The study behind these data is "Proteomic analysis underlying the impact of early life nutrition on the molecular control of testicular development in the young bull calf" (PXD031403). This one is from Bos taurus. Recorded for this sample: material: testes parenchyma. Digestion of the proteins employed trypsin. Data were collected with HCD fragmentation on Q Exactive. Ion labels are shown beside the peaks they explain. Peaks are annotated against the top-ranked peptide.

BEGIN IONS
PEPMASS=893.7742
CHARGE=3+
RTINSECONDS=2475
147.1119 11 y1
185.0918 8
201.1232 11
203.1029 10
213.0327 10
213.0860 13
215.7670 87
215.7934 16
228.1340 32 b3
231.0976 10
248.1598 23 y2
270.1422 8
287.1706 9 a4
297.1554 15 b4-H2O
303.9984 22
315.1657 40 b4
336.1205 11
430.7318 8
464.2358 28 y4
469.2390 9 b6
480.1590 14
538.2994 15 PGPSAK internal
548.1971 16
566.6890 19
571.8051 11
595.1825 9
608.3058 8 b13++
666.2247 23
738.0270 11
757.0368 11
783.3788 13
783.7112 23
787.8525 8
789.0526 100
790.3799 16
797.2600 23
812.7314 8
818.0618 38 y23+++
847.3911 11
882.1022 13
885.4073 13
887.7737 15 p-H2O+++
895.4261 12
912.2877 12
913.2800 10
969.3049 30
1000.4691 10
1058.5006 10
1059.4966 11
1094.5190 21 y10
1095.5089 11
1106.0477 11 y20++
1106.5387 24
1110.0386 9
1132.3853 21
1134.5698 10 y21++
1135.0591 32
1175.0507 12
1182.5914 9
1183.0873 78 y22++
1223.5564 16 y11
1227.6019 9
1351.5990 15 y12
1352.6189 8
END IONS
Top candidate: GGLSPGPSAKPEHLQESNGC(+57.02)LVSETK 90%
Mods: carbamidomethylation on C20; Mass error: +1.4 ppm; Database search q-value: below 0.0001; Source protein: Starch-binding domain-containing protein 1 (STBD1, E1BAJ4); Position in protein: 55-80; Precursor neutral mass: 2678.301 Da